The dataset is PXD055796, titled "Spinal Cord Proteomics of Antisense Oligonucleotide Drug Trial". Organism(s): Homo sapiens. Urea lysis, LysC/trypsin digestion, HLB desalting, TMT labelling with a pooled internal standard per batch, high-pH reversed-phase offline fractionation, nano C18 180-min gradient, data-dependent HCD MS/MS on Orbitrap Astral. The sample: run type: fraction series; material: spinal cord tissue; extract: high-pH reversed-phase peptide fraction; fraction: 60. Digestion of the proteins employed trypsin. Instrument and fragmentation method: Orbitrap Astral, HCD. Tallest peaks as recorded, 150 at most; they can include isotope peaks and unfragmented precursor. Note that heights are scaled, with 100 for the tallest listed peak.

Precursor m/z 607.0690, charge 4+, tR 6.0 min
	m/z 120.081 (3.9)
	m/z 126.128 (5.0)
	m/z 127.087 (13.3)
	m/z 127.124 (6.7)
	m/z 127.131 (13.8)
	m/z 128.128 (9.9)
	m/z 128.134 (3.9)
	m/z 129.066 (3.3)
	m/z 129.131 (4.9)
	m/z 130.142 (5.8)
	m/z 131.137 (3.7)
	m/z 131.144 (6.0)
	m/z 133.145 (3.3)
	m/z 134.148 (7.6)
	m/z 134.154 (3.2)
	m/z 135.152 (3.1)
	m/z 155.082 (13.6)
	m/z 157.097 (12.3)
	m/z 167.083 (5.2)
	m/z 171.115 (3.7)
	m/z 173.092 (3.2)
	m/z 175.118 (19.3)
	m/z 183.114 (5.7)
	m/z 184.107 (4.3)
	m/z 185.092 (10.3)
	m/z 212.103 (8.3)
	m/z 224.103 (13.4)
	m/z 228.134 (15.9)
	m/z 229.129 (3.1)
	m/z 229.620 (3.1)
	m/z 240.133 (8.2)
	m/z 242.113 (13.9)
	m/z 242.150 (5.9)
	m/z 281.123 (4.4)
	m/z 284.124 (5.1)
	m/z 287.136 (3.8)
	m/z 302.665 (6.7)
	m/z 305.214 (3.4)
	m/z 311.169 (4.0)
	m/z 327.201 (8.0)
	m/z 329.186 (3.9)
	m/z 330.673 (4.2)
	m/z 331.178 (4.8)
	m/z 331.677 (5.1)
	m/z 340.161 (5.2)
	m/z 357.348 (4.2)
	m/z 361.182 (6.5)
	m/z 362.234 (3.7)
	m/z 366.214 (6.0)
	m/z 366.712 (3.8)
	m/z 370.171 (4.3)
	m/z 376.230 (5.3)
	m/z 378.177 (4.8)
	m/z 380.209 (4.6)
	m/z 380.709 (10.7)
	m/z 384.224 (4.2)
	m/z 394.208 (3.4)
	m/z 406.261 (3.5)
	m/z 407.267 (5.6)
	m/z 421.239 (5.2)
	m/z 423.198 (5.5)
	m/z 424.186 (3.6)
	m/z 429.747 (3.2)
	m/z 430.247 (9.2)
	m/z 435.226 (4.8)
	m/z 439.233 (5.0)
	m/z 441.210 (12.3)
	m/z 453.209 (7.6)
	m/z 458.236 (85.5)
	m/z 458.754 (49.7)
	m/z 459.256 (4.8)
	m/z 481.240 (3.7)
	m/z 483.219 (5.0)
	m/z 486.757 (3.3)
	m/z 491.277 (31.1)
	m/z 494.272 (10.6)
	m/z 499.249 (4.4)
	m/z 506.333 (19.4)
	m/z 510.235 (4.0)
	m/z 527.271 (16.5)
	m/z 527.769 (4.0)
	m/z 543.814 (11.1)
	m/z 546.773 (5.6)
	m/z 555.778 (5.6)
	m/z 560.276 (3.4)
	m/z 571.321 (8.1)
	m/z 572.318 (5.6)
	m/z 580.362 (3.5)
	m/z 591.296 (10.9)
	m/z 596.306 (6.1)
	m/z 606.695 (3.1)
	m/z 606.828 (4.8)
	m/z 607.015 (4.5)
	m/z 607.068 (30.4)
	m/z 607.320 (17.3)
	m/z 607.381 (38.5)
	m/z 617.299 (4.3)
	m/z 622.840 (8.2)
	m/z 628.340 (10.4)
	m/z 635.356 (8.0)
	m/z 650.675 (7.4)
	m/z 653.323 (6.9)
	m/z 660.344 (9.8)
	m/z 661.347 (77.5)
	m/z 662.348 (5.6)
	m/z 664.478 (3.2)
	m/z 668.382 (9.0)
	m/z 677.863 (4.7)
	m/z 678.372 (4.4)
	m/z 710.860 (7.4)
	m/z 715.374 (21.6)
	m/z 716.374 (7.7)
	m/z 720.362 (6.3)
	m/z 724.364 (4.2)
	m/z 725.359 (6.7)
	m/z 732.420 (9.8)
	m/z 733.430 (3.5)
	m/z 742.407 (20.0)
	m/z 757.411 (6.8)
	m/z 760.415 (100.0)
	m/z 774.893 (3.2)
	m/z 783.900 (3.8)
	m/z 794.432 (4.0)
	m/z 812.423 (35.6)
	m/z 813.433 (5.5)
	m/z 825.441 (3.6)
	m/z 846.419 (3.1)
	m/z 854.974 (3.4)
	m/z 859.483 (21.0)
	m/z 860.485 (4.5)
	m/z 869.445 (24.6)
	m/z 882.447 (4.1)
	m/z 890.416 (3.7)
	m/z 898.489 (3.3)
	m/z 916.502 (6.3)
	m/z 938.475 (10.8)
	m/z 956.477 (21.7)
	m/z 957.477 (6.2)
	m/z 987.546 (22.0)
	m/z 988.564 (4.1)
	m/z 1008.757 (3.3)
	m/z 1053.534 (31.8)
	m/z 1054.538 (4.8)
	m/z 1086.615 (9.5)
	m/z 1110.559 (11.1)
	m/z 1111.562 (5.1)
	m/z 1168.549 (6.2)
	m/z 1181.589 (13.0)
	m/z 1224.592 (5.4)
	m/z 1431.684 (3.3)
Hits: {"[+304.2071]-GEP[+15.9949]GVVGAVGTAGPSGPSGLPGER": 0.75}
Measured neutral mass: 2424.247 Da
Labelled peaks:
ion	m/z
b5	760.42
y4	458.24
b4	661.35
y8	812.42
y11	1053.53
b2	491.28
precursor++++	607.07
y9	869.45
b8	987.55
y10	956.48
y7	715.37
b6	859.48
b5-H2O	742.41
y1	175.12
precursor++++ isotope	607.32
y11++	527.27
internal VGA	228.13
internal GPS	242.11
reporter	127.13
internal GP	155.08
internal GPS-H2O	224.10
internal GP-CO	127.09
y13	1181.59
y4-NH3	441.21
internal GV	157.10
y12	1110.56
y13++	591.30
y10-H2O	938.48
y6	628.34
internal PS	185.09
reporter	128.13
a5	732.42
b9	1086.62
y5	571.32
internal VVGA	327.20
y7 isotope	716.37
reporter	134.15
y16-H2O++	710.86
reporter	127.12
y3	361.18
b7	916.50
y10 isotope	957.48
reporter	131.14
reporter	130.14
b4 isotope	662.35
y12++	555.78
y12-H2O++	546.77
y8 isotope	813.43
internal PS-H2O	167.08
internal PGE	284.12
y12 isotope	1111.56
reporter	126.13
internal PSGPSG	483.22
reporter	129.13
y11 isotope	1054.54
y9++	435.23
b6 isotope	860.49
y11++ isotope	527.77
reporter	128.13
y2-NH3	287.14
y18++	783.90
reporter	131.14
b1	362.23
a5 isotope	733.43
cleaved tag	305.21
b7-H2O	898.49
internal GA	129.07
reporter	133.15
y18-H2O++	774.89
internal TA	173.09
reporter	134.15
y4++	229.62
reporter	135.15